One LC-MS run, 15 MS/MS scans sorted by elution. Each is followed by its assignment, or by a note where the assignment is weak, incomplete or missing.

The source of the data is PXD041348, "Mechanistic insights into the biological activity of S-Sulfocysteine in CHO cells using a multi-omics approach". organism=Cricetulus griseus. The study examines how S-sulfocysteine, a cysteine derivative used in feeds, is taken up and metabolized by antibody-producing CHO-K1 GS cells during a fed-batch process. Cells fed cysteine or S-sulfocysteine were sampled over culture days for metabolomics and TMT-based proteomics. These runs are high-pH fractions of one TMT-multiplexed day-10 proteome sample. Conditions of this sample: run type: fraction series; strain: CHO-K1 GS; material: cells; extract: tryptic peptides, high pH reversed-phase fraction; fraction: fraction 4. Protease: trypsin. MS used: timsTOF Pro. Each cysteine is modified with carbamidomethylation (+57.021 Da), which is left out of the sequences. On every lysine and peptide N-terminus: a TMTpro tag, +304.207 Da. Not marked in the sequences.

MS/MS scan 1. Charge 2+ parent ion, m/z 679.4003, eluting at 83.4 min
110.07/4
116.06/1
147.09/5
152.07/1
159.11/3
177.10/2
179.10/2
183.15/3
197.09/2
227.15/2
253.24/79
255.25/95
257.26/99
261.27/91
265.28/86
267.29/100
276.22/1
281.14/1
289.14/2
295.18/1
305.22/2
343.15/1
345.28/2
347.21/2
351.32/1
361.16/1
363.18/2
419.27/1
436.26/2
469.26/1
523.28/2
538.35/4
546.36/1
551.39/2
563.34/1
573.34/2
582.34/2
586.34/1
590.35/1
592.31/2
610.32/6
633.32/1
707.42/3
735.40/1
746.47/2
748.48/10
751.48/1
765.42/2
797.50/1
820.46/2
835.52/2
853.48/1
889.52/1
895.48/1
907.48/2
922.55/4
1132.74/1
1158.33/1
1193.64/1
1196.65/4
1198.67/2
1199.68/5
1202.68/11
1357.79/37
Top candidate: MSSPLSK
Estimated confidence: probable, 90%
PTMs: only the fixed ones
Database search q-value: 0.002
Marked peaks:
- precursor, 1357.79
- y4, 748.48
- b3, 610.32
- y2, 538.35
- y6, 922.55
- b3-H2O, 592.31
- b6, 907.48
- b5, 820.46
- b1, 436.26
- y5, 835.52

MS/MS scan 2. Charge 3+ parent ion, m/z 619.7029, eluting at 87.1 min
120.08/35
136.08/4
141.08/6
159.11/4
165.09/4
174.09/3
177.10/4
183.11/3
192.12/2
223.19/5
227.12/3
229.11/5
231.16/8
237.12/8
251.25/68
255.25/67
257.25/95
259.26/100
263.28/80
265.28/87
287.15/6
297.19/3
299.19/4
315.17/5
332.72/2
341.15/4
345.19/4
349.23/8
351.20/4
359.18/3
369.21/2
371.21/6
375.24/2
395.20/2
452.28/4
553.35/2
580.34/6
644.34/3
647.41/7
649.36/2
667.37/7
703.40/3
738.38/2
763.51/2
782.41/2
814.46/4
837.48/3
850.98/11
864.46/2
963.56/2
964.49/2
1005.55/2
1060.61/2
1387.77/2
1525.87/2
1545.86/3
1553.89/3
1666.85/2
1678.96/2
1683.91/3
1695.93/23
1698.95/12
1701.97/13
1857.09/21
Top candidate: FQSLNAEVGKR
Estimated confidence: probable, 90%
PTMs: only the fixed ones
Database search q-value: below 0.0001
Marked peaks:
- imm. F, 120.08
- precursor, 1857.09
- y3-NH3, 647.41
- b3, 667.37
- b2, 580.34
- b1, 452.28
- y10^2, 703.40
- y4, 763.51
- b3-H2O, 649.36
- y7-NH3, 1060.61
- y3^2, 332.72

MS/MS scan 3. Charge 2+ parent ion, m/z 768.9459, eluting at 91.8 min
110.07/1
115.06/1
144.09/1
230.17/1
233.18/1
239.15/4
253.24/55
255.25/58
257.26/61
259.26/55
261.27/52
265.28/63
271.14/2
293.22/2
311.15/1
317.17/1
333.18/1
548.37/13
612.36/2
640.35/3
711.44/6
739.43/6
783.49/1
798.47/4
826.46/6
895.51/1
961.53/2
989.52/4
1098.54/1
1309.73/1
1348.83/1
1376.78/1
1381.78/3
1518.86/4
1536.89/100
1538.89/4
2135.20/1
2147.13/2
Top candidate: STFVSYPK
Estimated confidence: probable, 90%
PTMs: only the fixed ones
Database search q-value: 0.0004
Marked peaks:
- precursor, 1536.89
- y2, 548.37
- y3, 711.44
- b5, 826.46
- b4, 739.43
- y4, 798.47
- b6, 989.52
- b3, 640.35
- a3, 612.36
- a6, 961.53

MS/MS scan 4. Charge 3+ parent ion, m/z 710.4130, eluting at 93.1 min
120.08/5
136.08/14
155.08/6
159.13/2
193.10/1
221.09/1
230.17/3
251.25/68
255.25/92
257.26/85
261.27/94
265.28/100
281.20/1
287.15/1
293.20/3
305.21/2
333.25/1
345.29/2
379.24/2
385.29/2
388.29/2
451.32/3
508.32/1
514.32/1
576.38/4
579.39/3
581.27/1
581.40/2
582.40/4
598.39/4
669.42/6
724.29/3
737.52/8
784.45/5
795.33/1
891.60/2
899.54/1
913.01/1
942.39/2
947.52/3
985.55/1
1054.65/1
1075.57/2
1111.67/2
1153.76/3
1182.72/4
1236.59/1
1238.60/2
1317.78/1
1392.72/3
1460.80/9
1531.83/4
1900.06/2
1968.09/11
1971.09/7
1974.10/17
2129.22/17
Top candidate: KPGYGAYDAFK
Estimated confidence: probable, 90%
PTMs: only the fixed ones
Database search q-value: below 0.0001
Marked peaks:
- precursor, 2129.22
- imm. Y, 136.08
- b8, 1460.80
- b1, 737.52
- y3, 669.42
- y4, 784.45
- imm. F, 120.08
- b9, 1531.83
- y2, 598.39
- b6, 1182.72
- y10, 1392.72
- y1, 451.32
- y5, 947.52
- cleaved tag, 305.21
- b5, 1111.67
- y7, 1075.57
- b3, 891.60
- b4, 1054.65

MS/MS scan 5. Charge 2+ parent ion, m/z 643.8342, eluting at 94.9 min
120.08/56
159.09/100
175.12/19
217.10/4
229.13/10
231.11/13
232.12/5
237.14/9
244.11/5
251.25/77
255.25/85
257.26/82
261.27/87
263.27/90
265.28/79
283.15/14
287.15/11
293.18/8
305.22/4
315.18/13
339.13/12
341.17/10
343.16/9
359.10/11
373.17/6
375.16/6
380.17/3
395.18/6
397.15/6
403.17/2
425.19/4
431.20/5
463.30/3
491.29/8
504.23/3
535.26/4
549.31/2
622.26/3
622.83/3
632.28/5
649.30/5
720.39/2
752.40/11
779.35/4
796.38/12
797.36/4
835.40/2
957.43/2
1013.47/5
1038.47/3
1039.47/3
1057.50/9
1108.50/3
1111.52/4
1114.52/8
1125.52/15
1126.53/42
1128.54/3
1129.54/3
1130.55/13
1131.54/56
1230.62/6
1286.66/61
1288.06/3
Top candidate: WFNTCVR
Estimated confidence: secure, 99%
PTMs: only the fixed ones
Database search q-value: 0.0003
Marked peaks:
- imm. W, 159.09
- precursor, 1286.66
- imm. F, 120.08
- y1, 175.12
- y6, 796.38
- b3, 752.40
- b1, 491.29
- b5, 1013.47
- y5-NH3, 632.28
- y5, 649.30
- y4, 535.26
- y6-NH3, 779.35
- a1, 463.30

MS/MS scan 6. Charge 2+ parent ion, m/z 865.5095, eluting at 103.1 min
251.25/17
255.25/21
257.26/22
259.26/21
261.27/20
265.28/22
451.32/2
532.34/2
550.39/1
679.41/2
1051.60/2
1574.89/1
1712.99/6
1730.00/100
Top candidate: NLFSSNGGVVK
Estimated confidence: probable, 90%
PTMs: only the fixed ones
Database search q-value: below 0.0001
Marked peaks:
- precursor, 1730.00
- b3, 679.41
- y1, 451.32
- y8, 1051.60
- b2, 532.34
- y2, 550.39

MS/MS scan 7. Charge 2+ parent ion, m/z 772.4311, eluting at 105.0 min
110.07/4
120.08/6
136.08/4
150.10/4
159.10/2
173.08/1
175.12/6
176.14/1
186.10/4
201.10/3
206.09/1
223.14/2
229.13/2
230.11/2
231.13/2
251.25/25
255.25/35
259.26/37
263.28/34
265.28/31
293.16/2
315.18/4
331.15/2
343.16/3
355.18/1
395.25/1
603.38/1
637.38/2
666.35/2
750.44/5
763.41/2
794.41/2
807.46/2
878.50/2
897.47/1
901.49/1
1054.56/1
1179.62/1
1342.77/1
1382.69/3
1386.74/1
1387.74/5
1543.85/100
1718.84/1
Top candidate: GQFLQLSQYR
Estimated confidence: probable, 90%
PTMs: only the fixed ones
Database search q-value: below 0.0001
Marked peaks:
- precursor, 1543.85
- y1, 175.12
- imm. F, 120.08
- b4, 750.44
- imm. Y, 136.08
- b5, 878.50
- y6, 794.41
- precursor-H2O^2, 763.41
- y5, 666.35
- y8, 1054.56

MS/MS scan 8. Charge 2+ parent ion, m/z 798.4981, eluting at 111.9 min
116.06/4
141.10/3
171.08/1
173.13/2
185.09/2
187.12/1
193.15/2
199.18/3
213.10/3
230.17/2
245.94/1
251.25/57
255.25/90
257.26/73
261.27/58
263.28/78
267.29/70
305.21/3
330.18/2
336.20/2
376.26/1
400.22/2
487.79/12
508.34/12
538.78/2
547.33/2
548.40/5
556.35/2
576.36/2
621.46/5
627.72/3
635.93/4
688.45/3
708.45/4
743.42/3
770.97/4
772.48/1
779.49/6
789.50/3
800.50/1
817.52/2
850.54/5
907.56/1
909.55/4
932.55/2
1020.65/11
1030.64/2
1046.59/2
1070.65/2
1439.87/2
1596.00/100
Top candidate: ASILGAASIGK
Estimated confidence: probable, 90%
PTMs: only the fixed ones
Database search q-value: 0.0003
Marked peaks:
- y2, 508.34
- y8, 1020.65
- y5, 779.49
- y6, 850.54
- y4, 708.45
- precursor-H2O^2, 789.50
- b6, 817.52
- b9-H2O, 1070.65
- y7, 907.56
- b1, 376.26

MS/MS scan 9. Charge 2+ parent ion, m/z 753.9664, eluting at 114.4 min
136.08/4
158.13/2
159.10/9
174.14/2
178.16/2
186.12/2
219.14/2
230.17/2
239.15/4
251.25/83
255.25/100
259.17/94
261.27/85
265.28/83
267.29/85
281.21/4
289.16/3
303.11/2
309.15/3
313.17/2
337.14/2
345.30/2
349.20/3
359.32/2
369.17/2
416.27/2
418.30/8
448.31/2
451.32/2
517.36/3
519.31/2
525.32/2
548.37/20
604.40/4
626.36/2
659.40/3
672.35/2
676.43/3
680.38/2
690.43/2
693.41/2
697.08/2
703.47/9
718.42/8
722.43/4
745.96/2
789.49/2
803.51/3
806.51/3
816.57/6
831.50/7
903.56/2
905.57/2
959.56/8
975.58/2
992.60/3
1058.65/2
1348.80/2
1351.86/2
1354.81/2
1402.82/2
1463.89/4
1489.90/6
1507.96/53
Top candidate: LWNIQPK
Estimated confidence: probable, 90%
PTMs: only the fixed ones
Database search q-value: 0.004
Marked peaks:
- y2, 548.37
- b5, 959.56
- b1, 418.30
- b3, 718.42
- b4, 831.50
- y3-NH3, 659.40
- a4, 803.51
- y3, 676.43
- y5, 903.56
- y1, 451.32
- a3, 690.43

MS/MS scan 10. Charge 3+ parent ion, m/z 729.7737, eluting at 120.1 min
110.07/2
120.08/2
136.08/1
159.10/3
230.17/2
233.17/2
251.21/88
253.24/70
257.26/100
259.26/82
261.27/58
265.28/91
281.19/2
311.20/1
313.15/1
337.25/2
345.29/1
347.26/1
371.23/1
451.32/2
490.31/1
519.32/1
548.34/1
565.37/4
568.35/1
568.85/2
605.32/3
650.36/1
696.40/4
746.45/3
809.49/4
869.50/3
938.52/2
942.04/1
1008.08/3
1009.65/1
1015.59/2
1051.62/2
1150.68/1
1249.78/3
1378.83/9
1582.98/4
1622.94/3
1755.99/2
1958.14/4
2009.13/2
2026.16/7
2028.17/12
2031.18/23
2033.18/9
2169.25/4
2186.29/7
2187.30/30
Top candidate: NADKVLELMNK
Estimated confidence: probable, 90%
PTMs: only the fixed ones
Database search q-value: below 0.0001
Marked peaks:
- precursor, 2187.30
- b7, 1378.83
- y3, 696.40
- y2, 565.37
- y8, 1582.98
- y4, 809.49
- b8^2, 746.45
- b6, 1249.78
- b3, 605.32
- b9, 1622.94
- y6, 1051.62
- b5^2, 568.85
- y1, 451.32
- y5, 938.52
- y7, 1150.68
- b4^2, 519.32
- y2-NH3, 548.34

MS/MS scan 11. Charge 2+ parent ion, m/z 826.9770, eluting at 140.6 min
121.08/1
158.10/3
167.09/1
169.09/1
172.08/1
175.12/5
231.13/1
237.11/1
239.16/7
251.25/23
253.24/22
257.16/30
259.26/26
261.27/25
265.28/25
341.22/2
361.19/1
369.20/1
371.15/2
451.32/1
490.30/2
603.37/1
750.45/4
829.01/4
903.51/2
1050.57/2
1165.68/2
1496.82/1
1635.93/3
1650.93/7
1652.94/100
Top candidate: GQIFPTVNGLFR
Estimated confidence: probable, 90%
PTMs: only the fixed ones
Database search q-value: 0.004
Marked peaks:
- precursor, 1652.94
- y1, 175.12
- b4, 750.45
- y8, 903.51
- y9, 1050.57
- b2, 490.30
- b3, 603.37

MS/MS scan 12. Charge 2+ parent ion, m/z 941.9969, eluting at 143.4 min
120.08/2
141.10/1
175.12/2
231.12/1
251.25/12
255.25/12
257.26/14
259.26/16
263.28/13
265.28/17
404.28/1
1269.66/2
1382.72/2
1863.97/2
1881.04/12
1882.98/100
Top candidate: VMCSLGGLFPAAEAR
Estimated confidence: uncertain, 60%
Marked peaks:
- precursor, 1882.98
- y1, 175.12
- imm. F, 120.08
- b9, 1269.66
- b1, 404.28

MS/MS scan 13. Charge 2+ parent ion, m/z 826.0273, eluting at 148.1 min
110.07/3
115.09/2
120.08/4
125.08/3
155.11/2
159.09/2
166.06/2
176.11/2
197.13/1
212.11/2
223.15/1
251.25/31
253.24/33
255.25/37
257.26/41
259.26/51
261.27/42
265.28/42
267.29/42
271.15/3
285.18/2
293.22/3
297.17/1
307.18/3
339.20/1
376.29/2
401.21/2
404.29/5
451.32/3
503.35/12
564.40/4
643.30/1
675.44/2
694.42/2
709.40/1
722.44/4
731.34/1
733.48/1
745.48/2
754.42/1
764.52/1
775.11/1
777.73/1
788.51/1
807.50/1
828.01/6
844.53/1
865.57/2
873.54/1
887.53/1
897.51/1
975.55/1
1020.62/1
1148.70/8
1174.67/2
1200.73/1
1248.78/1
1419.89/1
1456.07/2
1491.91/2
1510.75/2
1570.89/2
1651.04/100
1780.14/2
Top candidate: VVPWTSILK
Estimated confidence: probable, 90%
PTMs: only the fixed ones
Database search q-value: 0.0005
Marked peaks:
- precursor, 1651.04
- b2, 503.35
- y7, 1148.70
- b1, 404.29
- y2, 564.40
- y1, 451.32
- a1, 376.29
- imm. W, 159.09
- y5, 865.57
- y4, 764.52
- b8, 1200.73
- b5, 887.53

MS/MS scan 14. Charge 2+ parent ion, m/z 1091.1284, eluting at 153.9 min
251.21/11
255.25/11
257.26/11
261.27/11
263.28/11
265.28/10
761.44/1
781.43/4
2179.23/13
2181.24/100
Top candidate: FESLPAGSTLIFYK
Estimated confidence: uncertain, 60%
Marked peaks:
- precursor, 2181.24
- b4, 781.43
- y3, 761.44

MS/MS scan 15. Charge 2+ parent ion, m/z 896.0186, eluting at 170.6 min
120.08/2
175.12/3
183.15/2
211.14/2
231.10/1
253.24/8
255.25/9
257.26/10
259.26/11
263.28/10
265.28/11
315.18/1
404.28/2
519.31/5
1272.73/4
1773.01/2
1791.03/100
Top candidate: VDPLFTELLNGIR
Estimated confidence: probable, 90%
PTMs: only the fixed ones
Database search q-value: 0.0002
Marked peaks:
- precursor, 1791.03
- b2, 519.31
- y11, 1272.73
- y1, 175.12
- imm. F, 120.08
- b1, 404.28